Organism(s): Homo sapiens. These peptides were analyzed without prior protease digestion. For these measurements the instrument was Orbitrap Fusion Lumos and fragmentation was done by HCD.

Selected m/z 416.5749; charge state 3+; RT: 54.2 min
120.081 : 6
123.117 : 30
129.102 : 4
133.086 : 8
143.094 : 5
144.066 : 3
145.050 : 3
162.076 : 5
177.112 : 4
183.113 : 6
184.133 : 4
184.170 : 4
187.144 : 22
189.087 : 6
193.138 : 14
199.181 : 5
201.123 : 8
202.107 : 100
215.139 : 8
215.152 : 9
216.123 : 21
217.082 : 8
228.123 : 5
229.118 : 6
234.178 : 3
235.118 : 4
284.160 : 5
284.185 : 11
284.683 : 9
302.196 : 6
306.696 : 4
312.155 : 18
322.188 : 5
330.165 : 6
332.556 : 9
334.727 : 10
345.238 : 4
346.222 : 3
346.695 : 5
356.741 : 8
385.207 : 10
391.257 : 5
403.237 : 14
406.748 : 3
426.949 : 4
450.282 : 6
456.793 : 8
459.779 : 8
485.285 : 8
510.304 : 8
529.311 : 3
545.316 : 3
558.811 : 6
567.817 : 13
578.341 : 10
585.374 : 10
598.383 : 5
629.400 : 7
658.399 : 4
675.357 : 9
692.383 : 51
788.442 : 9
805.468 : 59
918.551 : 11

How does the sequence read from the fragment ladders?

Charge 3+ and m/z 416.5749 put the neutral mass of the precursor at 1246.703 Da.

y ions, from the C-terminus, starting at water plus a proton (19.018):
y2 322.188: +303.170 = a gap consistent with F + R
y3 450.282: +128.094 = K
y4 578.341: +128.059 = Q
y5 692.383: +114.042 = N
y6 805.468: +113.085 = L/I
y7 918.551: +113.083 = L/I
Taking the last y ion from MH+ leaves 329.16 = a gap of unknown composition

b ions, from the N-terminus, starting at a proton (1.007):
b2 229.118: +228.111 = a gap consistent with D + L/I, or E + V, or M + P
b3 330.165: +101.047 = T

The steps fix <gap 228.111>TLLNQK<gap 303.170>, where a mass stands for residues that they leave open. Any L could be I.

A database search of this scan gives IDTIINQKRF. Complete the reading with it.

228.111: ID, 228.111 by calculation
303.170: RF, 303.170 by calculation
Its calculated mass is 1246.703 Da, and the precursor gives 1246.703.

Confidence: confident
Fragment annotation:
322.188,y(2)
450.282,y(3)
578.341,y(4)
692.383,y(5)
346.695,y(5)++
805.468,y(6)
403.237,y(6)++
918.551,y(7)
459.779,y(7)++
510.304,y(8)++
567.817,y(9)++
229.118,b(2)
330.165,b(3)
675.357,y(5)-NH3
788.442,y(6)-NH3
558.811,y(9)-H2O++
312.155,b(3)-H2O
201.123,a(2)
120.081,immonium F